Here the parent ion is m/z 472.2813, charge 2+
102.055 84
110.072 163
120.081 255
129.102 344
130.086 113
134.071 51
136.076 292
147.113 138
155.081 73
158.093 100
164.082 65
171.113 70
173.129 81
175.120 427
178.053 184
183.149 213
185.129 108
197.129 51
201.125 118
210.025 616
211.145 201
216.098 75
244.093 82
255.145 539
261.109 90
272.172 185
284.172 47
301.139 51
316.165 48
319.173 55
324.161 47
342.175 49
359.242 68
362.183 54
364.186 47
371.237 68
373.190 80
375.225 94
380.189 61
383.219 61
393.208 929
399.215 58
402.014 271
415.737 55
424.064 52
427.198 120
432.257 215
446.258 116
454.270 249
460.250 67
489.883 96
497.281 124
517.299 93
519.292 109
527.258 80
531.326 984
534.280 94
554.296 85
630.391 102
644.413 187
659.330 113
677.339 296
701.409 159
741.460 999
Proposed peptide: TTPLVISGR (prob. 99%)
PTMs: none
Chemical formula: C41H74N12O13
Monoisotopic mass: 942.5498 Da
Precursor error: -1.9 ppm
Share of listed intensity explained: 27%
Bond coverage: 6 of 8
Protein: PRA1 family protein (CHLRE_01g012500v5, A0A2K3E5J8)
Residues: 117-125
Organism: Chlamydomonas reinhardtii
Measured neutral mass: 942.548 Da
Order not fixed by the main ion series: S7-G8
Labelled peaks: 741.460: y7 | 531.326: y5 | 175.120: y1 | 432.257: y4 | 644.413: y6 | 158.093: y1-NH3 | 371.237: y7 2+ | 319.173: y3

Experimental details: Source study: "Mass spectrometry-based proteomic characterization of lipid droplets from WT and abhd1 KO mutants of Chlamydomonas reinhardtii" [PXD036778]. Sample source (organism): Chlamydomonas reinhardtii. Experimental condition: material: isolated lipid droplets; treatment: nitrogen starvation; genotype: wild type. enzyme=trypsin. Analysis was carried out on Q Exactive HF.